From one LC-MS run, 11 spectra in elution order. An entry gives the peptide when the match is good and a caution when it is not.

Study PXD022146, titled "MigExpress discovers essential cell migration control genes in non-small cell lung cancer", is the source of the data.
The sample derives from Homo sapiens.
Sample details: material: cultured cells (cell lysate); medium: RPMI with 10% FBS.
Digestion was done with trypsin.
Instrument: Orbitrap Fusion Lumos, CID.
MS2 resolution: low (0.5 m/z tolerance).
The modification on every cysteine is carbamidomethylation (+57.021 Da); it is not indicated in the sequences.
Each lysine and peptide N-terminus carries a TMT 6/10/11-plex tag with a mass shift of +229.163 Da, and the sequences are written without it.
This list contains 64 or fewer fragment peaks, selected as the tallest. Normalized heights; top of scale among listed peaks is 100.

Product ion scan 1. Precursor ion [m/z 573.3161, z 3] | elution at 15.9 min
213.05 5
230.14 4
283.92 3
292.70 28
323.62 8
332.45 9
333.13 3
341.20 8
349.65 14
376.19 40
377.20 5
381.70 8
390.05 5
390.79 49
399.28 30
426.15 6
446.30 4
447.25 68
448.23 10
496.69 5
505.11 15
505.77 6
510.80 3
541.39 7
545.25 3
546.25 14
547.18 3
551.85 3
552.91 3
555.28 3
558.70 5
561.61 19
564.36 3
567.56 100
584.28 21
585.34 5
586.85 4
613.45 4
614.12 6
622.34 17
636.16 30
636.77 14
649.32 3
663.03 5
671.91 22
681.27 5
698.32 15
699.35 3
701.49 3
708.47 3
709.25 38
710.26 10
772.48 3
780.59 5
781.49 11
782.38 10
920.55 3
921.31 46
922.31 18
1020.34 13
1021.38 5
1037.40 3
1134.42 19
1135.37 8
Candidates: {"STQYPDVNHAK": 0.99}
Explained intensity: 58%
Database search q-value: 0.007
Interpreted peaks:
292.70 → y3++
349.65 → y4++
376.19 → y1
377.20 → y1 iso1
399.28 → y5++
447.25 → y2
448.23 → y2 iso1
505.11 → y7++
510.80 → b7++
546.25 → b3
547.18 → b3 iso1
558.70 → b8-H2O++
584.28 → y3
585.34 → y3 iso1
586.85 → y8++
636.16 → b9++
671.91 → b10++
698.32 → y4
699.35 → y4 iso1
701.49 → y10++
709.25 → b4
710.26 → b4 iso1
921.31 → b6
922.31 → b6 iso1
1020.34 → b7
1021.38 → b7 iso1
1134.42 → b8
1135.37 → b8 iso1

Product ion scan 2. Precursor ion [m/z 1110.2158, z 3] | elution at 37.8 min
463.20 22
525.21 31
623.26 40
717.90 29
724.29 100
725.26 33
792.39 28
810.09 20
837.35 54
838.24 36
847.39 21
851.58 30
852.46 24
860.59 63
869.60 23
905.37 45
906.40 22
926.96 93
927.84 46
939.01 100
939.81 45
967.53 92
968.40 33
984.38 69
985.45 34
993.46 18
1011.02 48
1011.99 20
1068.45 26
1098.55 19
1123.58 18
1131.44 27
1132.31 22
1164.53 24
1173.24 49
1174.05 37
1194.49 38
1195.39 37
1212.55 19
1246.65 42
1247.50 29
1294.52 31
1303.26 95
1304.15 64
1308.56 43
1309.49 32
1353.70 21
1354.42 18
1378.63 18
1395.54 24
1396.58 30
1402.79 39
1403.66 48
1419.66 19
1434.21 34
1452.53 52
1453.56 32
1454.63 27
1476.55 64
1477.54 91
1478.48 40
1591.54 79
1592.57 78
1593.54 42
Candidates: {"HSAPGLLSMANSGPSTN[+0.9840]GCQFFITCSK": 0.95}
Explained intensity: 71%
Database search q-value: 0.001
Interpreted peaks:
463.20 → y2
525.21 → b3
623.26 → y3
717.90 → b13-H2O++
724.29 → y4
725.26 → y4 iso1
792.39 → b6
837.35 → y5
838.24 → y5 iso1
869.60 → b16++
905.37 → b7
906.40 → b7 iso1
926.96 → b17++
939.01 → y14++
967.53 → y15++
984.38 → y6
985.45 → y6 iso1
1011.02 → y16++
1068.45 → y17++
1123.58 → b9
1131.44 → y7
1132.31 → y7 iso1
1164.53 → b21-NH3++ or b21-H2O++
1173.24 → b21++
1194.49 → b10
1212.55 → y20++
1246.65 → b22++
1303.26 → b23++
1308.56 → b11
1309.49 → b11 iso1
1353.70 → b24++
1354.42 → y23++
1378.63 → b12-NH3
1395.54 → b12
1402.79 → y24++
1419.66 → y9
1452.53 → b13
1453.56 → b13 iso1
1476.55 → y10
1477.54 → b26++
1591.54 → y11
1592.57 → y11 iso1

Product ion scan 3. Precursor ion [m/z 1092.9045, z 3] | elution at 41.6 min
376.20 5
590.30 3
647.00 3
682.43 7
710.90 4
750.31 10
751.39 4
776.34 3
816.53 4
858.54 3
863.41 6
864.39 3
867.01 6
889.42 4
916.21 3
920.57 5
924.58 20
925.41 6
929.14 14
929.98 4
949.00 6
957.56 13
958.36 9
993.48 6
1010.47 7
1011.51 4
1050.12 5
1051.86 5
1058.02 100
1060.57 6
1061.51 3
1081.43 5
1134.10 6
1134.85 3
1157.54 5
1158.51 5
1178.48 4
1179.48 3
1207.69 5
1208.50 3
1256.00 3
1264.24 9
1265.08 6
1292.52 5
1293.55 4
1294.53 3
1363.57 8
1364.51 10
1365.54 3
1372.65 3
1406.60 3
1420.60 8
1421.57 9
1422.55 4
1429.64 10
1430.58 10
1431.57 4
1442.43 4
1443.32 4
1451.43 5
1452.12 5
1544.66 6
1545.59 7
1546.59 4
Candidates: {"HVGPGVLSMANAGPNTN[+0.9840]GSQFFICTIK": 0.98}
Explained intensity: 50%
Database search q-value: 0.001
Interpreted peaks:
376.20 → y1
590.30 → y3
710.90 → b13++
750.31 → y4
751.39 → y4 iso1
776.34 → b6
816.53 → b15++
863.41 → y5
864.39 → y5 iso1
867.01 → b16++
889.42 → b7
924.58 → b17++
929.14 → y14++
957.56 → y15++
1010.47 → y6
1011.51 → y6 iso1
1050.12 → y17++
1060.57 → b20++
1134.10 → b21++
1157.54 → y7
1158.51 → y7 iso1
1178.48 → b10
1179.48 → b10 iso1
1207.69 → b22++
1264.24 → b23++
1292.52 → b11
1293.55 → b11 iso1
1363.57 → b12
1372.65 → y9
1420.60 → b13
1421.57 → b13 iso1
1429.64 → y10
1430.58 → y10 iso1
1544.66 → y11
1545.59 → y11 iso1

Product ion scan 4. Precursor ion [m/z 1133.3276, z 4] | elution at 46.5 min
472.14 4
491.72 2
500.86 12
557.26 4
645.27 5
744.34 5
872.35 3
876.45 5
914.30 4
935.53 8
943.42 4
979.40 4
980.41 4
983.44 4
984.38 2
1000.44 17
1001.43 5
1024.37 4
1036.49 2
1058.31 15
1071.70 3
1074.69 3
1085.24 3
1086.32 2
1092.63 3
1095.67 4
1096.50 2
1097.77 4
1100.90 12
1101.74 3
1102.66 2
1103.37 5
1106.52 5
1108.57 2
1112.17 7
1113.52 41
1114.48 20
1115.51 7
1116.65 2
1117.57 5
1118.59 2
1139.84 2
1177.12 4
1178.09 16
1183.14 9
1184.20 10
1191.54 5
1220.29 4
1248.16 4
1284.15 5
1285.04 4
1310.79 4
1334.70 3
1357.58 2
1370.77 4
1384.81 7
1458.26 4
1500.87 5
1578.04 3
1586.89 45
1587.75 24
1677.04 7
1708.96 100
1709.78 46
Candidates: {"AVSTGVQAGIPM[+15.9949]PCFTTALSFYDGYRHEMLPASLIQAQR via the M+1 peak": 0.80, "AVSTGVQAGIP[+15.9949]MPCFTTALSFYDGYRHEMLPASLIQAQR via the M+1 peak": 0.05}
Interpreted peaks (best match):
500.86 → b9++
645.27 → b5
744.34 → b6
872.35 → b7
935.53 → y16++
943.42 → b8
1000.44 → b9
1001.43 → b9 iso1
1058.31 → y27+++
1113.52 → b10
1114.48 → b10 iso1
1248.16 → y21++
1357.58 → b12
1384.81 → y24++
1458.26 → y25++
1586.89 → y27++
1708.96 → y29++

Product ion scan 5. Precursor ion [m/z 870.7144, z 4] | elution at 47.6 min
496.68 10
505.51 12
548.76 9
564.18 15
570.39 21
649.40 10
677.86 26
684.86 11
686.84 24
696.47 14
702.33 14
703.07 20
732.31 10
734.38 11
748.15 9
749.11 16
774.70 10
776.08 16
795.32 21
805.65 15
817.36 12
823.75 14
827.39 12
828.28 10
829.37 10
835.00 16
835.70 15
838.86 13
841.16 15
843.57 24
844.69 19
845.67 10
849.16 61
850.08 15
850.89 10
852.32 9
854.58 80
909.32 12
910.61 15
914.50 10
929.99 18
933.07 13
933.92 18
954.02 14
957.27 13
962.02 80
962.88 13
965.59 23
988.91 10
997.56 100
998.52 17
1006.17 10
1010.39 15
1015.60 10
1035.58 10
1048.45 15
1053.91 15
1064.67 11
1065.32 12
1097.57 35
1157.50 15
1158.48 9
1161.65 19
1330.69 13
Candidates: {"VGFYVNTFQSIAGLEENFHKEM[+15.9949]SK via the M+1 peak": 0.95}
Explained intensity: 25%
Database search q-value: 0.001
Interpreted peaks:
696.47 → b4
748.15 → y8++
795.32 → b5
962.02 → y12++
997.56 → y13++
1097.57 → y15++
1157.50 → b8
1158.48 → b8 iso1
1161.65 → y16++

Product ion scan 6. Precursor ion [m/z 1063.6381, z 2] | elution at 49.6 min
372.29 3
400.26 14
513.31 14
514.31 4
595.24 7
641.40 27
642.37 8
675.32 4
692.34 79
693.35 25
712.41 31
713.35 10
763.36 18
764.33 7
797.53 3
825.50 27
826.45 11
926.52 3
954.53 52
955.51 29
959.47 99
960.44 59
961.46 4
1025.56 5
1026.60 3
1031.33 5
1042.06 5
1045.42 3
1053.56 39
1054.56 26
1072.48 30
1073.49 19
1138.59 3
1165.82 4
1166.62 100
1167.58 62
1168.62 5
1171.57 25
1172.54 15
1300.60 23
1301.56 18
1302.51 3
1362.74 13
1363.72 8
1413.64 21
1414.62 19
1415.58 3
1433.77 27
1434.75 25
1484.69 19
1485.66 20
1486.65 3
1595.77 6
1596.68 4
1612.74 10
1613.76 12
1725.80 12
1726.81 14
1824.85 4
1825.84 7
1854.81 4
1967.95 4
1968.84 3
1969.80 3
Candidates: {"AVLQALEVLPVAPPPEPR via the M+1 peak": 0.99}
Explained intensity: 95%
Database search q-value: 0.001
Interpreted peaks:
372.29 → a2
400.26 → b2
513.31 → b3
514.31 → b3 iso1
595.24 → y5
641.40 → b4
642.37 → b4 iso1
675.32 → y6-NH3
692.34 → y6
693.35 → y6 iso1
712.41 → b5
713.35 → b5 iso1
763.36 → y7
764.33 → y7 iso1
797.53 → a6
825.50 → b6
826.45 → b6 iso1
926.52 → a7
954.53 → b7
955.51 → b7 iso1
959.47 → y9
960.44 → y9 iso1
1025.56 → a8
1053.56 → b8
1054.56 → b8 iso1
1072.48 → y10
1073.49 → y10 iso1
1138.59 → a9
1166.62 → b9
1167.58 → b9 iso1
1171.57 → y11
1172.54 → y11 iso1
1300.60 → y12
1301.56 → y12 iso1
1362.74 → b11
1363.72 → b11 iso1
1413.64 → y13
1414.62 → y13 iso1
1433.77 → b12
1434.75 → b12 iso1
1484.69 → y14
1485.66 → y14 iso1
1595.77 → y15-NH3
1596.68 → y15-NH3 iso1
1612.74 → y15
1613.76 → y15 iso1
1725.80 → y16
1726.81 → y16 iso1
1824.85 → y17

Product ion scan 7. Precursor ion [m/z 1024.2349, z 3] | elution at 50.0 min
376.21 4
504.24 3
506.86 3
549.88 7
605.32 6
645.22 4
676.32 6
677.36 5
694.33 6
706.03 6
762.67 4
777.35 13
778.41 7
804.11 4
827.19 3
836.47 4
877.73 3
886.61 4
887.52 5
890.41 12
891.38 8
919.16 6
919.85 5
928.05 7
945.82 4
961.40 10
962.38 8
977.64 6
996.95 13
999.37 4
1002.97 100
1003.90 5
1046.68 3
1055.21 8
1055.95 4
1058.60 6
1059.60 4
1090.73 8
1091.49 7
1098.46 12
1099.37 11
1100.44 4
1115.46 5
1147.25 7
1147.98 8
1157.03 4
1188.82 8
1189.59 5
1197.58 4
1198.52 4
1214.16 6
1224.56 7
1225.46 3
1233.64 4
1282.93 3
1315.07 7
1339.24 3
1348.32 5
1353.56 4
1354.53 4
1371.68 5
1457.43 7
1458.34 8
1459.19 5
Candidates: {"VIHDNFGIVEGLM[+15.9949]TTVHAITATQK via the M+1 peak": 0.75}
Interpreted peaks:
376.21 → y1
504.24 → y2
605.32 → y3
694.33 → b4
777.35 → y5
778.41 → y5 iso1
890.41 → y6
891.38 → y6 iso1
961.40 → y7
962.38 → y7 iso1
1055.21 → b17++
1098.46 → y8
1188.82 → y20++ or b20-H2O++
1224.56 → b9
1225.46 → b9 iso1
1353.56 → b10

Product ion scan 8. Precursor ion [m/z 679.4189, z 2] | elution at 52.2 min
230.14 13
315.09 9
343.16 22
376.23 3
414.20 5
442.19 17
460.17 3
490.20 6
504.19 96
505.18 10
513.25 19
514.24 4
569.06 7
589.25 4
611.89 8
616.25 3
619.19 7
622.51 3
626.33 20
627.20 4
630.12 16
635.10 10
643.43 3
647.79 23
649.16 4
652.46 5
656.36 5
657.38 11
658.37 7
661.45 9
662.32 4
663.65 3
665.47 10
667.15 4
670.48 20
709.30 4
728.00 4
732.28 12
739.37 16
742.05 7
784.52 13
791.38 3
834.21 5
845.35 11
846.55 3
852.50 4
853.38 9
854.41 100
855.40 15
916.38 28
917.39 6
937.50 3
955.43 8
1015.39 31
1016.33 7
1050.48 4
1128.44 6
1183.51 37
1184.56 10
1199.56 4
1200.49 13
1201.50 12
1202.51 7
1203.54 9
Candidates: {"LVALLN[+0.9840]TLDR": 0.98}
Explained intensity: 66%
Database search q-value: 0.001
Interpreted peaks:
315.09 → a1
343.16 → b1
414.20 → a2
442.19 → b2
504.19 → y4
505.18 → y4 iso1
513.25 → b3
514.24 → b3 iso1
619.19 → y5
626.33 → b4
627.20 → b4 iso1
670.48 → precursor-H2O++
732.28 → y6
739.37 → b5
845.35 → y7
846.55 → y7 iso1
854.41 → b6
855.40 → b6 iso1
916.38 → y8
917.39 → y8 iso1
937.50 → b7-H2O
955.43 → b7
1015.39 → y9
1016.33 → y9 iso1
1050.48 → b8-H2O
1183.51 → b9
1184.56 → b9 iso1

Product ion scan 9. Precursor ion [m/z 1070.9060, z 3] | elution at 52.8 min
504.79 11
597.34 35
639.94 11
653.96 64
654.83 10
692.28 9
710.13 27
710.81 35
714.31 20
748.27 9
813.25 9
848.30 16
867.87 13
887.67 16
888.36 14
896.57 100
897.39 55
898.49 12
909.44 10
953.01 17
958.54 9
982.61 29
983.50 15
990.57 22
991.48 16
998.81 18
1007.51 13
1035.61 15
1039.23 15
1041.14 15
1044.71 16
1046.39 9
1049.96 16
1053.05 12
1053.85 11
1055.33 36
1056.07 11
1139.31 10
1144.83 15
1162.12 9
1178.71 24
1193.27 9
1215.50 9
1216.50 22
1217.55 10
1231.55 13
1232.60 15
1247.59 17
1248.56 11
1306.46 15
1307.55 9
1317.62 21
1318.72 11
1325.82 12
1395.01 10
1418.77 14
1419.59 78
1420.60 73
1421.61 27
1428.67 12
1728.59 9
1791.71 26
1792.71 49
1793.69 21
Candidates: {"HEPVGVCGQIIPWNFPLLM[+15.9949]QAW[+15.9949]K": 0.65}
Interpreted peaks:
504.79 → b7++
597.34 → b9++
653.96 → b10++
692.28 → b4
710.81 → b11++
848.30 → b6
896.57 → y12++
953.01 → y13++
982.61 → b15++
1193.27 → b9
1231.55 → y18++
1247.59 → y8
1248.56 → y8 iso1
1306.46 → b10
1307.55 → b10 iso1
1317.62 → b21++
1419.59 → b11
1420.60 → b11 iso1
1791.71 → y12

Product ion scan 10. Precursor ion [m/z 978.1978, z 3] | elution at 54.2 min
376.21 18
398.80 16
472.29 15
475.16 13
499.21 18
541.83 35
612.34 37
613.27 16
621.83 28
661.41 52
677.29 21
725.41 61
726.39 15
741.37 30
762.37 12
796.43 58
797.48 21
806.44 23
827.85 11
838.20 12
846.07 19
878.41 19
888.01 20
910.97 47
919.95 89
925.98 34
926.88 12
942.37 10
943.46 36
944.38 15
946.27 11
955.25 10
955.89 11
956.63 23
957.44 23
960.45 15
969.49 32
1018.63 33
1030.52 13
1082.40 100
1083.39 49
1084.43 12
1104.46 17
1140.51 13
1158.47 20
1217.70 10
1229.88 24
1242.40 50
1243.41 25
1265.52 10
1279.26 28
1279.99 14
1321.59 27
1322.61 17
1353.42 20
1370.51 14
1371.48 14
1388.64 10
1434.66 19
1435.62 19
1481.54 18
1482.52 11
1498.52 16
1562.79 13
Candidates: {"GLVLIAFSQYLQQCPFD[-18.0106]EHVK": 0.80, "GLVLIAFSQYLQQCPFDE[-18.0106]HVK": 0.05}
Interpreted peaks (best match):
376.21 → y1
475.16 → y2
499.21 → b3
541.83 → y7++
612.34 → y3 or b4
621.83 → y8++
661.41 → b10++
725.41 → b5
726.39 → b5 iso1
741.37 → y4
796.43 → b6
797.48 → b6 iso1
806.44 → y11++
846.07 → b13++
888.01 → y12++
925.98 → b14++
943.46 → b7
944.38 → b7 iso1
1030.52 → b8
1082.40 → y7
1083.39 → y7 iso1
1104.46 → y16++
1140.51 → b9-H2O
1158.47 → b9
1217.70 → y18++
1242.40 → y8
1243.41 → y8 iso1
1279.26 → b20++
1321.59 → b10
1322.61 → b10 iso1
1370.51 → y9
1371.48 → y9 iso1
1434.66 → b11
1435.62 → b11 iso1
1498.52 → y10
1562.79 → b12

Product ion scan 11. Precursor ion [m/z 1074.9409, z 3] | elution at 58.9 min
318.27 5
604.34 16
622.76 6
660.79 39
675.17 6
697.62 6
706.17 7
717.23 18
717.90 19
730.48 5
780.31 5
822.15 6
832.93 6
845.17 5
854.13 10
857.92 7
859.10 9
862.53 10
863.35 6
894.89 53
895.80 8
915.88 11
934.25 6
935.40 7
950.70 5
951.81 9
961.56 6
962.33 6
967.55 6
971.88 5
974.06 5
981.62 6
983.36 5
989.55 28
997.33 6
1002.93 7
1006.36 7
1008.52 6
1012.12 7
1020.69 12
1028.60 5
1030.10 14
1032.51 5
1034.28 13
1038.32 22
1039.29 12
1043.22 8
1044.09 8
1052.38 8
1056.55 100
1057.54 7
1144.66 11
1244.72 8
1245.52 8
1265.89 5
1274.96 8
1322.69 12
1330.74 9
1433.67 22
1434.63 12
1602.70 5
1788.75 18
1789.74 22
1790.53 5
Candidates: {"HEPIGVCGQIIPWNFPLVM[+15.9949]LIWK via the M+1 peak": 0.80, "HEPIGVCGQIIPWNFPLVMLIW[+15.9949]K via the M+1 peak": 0.20}
Interpreted peaks (best match):
604.34 → b9++
622.76 → y8++
660.79 → b10++
675.17 → y3
706.17 → b4
717.23 → b11++
859.10 → b13++
862.53 → b6
863.35 → b6 iso1
894.89 → y12++
915.88 → b14++
935.40 → y5
951.81 → y13++
989.55 → b15++
1034.28 → y6
1038.32 → b16++
1244.72 → y8
1245.52 → y8 iso1
1330.74 → b21++
1433.67 → b11
1434.63 → b11 iso1
1788.75 → y12
1789.74 → y12 iso1